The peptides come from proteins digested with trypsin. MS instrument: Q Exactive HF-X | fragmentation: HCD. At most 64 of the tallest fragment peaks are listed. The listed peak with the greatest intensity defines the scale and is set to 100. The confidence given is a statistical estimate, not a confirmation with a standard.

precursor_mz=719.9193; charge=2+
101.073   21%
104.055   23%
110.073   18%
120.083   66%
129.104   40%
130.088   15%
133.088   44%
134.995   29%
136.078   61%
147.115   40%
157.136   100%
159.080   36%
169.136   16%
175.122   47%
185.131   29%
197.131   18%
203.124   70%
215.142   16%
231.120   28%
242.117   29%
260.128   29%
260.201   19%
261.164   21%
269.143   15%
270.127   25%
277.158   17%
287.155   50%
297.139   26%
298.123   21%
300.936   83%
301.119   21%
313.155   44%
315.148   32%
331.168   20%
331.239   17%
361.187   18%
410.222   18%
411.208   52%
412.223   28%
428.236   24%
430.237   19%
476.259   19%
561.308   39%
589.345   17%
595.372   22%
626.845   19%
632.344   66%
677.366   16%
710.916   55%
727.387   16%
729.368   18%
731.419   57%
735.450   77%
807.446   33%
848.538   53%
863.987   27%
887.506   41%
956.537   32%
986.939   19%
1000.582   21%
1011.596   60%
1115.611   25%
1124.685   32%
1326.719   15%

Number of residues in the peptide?
The peptide is 12 residues long.

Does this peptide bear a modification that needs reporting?
Nope.

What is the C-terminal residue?
Lysine, i.e. K.

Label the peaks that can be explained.
y7 = 735.450, imm Y = 136.078, y9 = 1011.596, precursor-H2O^2 = 710.916, y8 = 848.538, b3-NH3 = 411.208, a2 = 287.155, y1-H2O = 129.104, y1 = 147.115, b2 = 315.148, y10 = 1124.685, b2-H2O = 297.139, b3 = 428.236, a1 = 101.073, b2-NH3 = 298.123, y2 = 260.201, b3-H2O = 410.222, y3 = 331.239, y1-NH3 = 130.088

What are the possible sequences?
#1 QWLYLGYLAAIK (prob. 99%)

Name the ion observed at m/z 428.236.
m/z 428.236 is due to b3, that is, the first 3 residues (QWL), charge 1+.

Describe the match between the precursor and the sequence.
Taking 719.9083 as the calculated m/z, the error equals +15.3 ppm.

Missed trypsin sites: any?
Count: 0.